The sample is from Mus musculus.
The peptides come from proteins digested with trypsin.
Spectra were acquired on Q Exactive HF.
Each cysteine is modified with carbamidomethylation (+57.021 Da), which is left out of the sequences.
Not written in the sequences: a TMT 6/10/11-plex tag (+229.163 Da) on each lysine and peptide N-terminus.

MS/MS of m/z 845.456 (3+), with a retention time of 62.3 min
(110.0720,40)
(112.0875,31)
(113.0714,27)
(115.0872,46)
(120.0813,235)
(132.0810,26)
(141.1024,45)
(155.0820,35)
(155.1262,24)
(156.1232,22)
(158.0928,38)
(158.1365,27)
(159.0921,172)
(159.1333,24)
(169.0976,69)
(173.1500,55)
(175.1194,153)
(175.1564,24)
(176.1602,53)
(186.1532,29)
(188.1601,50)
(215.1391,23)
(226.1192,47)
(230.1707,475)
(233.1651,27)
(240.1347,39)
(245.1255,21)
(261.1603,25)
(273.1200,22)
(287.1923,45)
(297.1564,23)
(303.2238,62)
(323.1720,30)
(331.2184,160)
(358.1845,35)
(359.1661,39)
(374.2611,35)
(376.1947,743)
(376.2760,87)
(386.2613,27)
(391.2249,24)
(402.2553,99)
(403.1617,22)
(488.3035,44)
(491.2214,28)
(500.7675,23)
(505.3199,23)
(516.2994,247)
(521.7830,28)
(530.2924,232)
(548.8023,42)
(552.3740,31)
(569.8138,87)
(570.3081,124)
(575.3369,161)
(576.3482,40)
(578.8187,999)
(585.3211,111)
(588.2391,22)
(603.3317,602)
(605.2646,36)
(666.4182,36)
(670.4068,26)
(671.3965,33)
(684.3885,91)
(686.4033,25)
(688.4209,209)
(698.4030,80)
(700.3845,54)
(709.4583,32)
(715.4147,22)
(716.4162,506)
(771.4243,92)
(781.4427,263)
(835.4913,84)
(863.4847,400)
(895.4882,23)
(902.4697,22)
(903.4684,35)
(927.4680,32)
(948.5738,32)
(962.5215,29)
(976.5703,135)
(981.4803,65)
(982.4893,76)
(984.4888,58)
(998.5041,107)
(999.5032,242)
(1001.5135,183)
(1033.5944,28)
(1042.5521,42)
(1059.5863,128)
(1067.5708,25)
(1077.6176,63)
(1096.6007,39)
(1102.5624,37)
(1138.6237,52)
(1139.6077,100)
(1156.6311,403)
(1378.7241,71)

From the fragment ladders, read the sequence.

In neutral form, the 3+ precursor at m/z 845.456 has a mass of 2533.346 Da.

y ions, from the C-terminus, starting at water plus a proton (19.018):
y1 175.1194: +156.1016 = R
y? 376.1947: +201.0753 = a gap that may be N + S (this step gives no order)
y? 491.2214: +115.0267 = D
y? 605.2646: +114.0432 = N
y? 962.5215: +357.2569 = K(+229.16)
y? 1059.5863: +97.0648 = P
y? 1156.6311: +97.0448 = P
Subtracting the last y ion from MH+: 1377.72 = a stretch that the mass alone does not identify

From the N-terminus, the b series, with one proton (1.007) as its origin:
b1 331.2184: +330.2111 = T with the terminal +229.16
b2 402.2553: +71.0369 = A
b3 516.2994: +114.0441 = N
b4 603.3317: +87.0323 = S
b5 716.4162: +113.0845 = L/I
b6 863.4847: +147.0685 = F
b7 976.5703: +113.0856 = L/I
b8 1077.6176: +101.0473 = T
b10 1378.7241: +301.1065 = a gap that may be D + W (this step gives no order)

Partial sequence: TANSLFLT[gap 301.1065]PPKND[gap 201.0753]R. Each L may be isoleucine.

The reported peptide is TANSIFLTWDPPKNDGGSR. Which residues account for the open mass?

301.1065: WD, 301.106 by calculation
201.0753: GGS, 201.075 by calculation
Whole peptide: calculated 2533.333 Da, measured 2533.346.

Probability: 0.99
Matched peaks:
- immonium R-17, 112.0875
- immonium F, 120.0813
- y1-17, 158.0928
- immonium W, 159.0921
- y1, 175.1194
- internal-LT, 215.1391
- intact tag, 230.1707
- internal-IF-28, 233.1651
- y2-17, 245.1255
- internal-IF, 261.1603
- internal-ANS, 273.1200
- a1, 303.2238
- b1, 331.2184
- y4-18, 358.1845
- y4-17, 359.1661
- a2, 374.2611
- y4, 376.1947
- b2, 402.2553
- internal-TWD, 403.1617
- a3, 488.3035
- y5, 491.2214
- b3, 516.2994
- y8-17^2+, 521.7830
- y8^2+, 530.2924
- internal-PPK, 552.3740
- y9-18^2+, 569.8138
- y9-17^2+, 570.3081
- a4, 575.3369
- y9^2+, 578.8187
- b4-18, 585.3211
- y6-17, 588.2391
- b4, 603.3317
- y6, 605.2646
- internal-PPKN, 666.4182
- internal-PKND, 684.3885
- a5, 688.4209
- b5-18, 698.4030
- b5, 716.4162
- internal-PPKND, 781.4427
- a6, 835.4913
- b6, 863.4847
- a7, 948.5738
- y7, 962.5215
- b7, 976.5703
- y16-17^2+, 1001.5135
- y8-17, 1042.5521
- y8, 1059.5863
- b8, 1077.6176
- y18^2+, 1102.5624
- y9-18, 1138.6237
- y9-17, 1139.6077
- y9, 1156.6311
- b10, 1378.7241